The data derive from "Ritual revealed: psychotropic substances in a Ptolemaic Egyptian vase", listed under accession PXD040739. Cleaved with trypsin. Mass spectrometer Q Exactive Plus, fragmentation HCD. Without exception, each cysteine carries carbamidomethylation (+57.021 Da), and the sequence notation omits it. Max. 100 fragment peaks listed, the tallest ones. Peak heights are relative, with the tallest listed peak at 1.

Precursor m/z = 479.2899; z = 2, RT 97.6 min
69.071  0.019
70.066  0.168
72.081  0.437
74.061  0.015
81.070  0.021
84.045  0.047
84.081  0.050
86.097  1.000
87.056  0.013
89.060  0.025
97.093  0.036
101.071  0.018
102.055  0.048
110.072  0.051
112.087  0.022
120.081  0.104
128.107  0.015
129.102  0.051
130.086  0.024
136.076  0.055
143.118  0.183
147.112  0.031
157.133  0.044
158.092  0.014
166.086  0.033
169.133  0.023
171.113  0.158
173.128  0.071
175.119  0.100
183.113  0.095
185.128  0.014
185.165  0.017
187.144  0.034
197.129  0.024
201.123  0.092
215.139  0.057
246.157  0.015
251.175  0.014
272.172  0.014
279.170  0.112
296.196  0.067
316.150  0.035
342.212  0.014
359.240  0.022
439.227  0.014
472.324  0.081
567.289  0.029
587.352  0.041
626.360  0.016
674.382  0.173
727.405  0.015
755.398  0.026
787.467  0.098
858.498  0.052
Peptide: VAISDILAR (low); VAISDLLAR (low)
The sequence fits with Ile and with Leu.
Precursor neutral mass: 956.565 Da
Ion assignments for the first candidate: 72.081 -> Imm-V; 86.097 -> Imm-L/I; 112.087 -> Imm-R-NH3; 143.118 -> a2; 157.133 -> int(AI-CO); 158.092 -> y1-NH3; 171.113 -> b2; 173.128 -> int(IS-CO); 175.119 -> y1; 183.113 -> int(IS-H2O); 185.128 -> int(AI); 201.123 -> int(IS); 246.157 -> y2; 316.150 -> int(ISD); 342.212 -> y3-NH3; 359.240 -> y3; 472.324 -> y4; 587.352 -> y5; 674.382 -> y6; 787.467 -> y7; 858.498 -> y8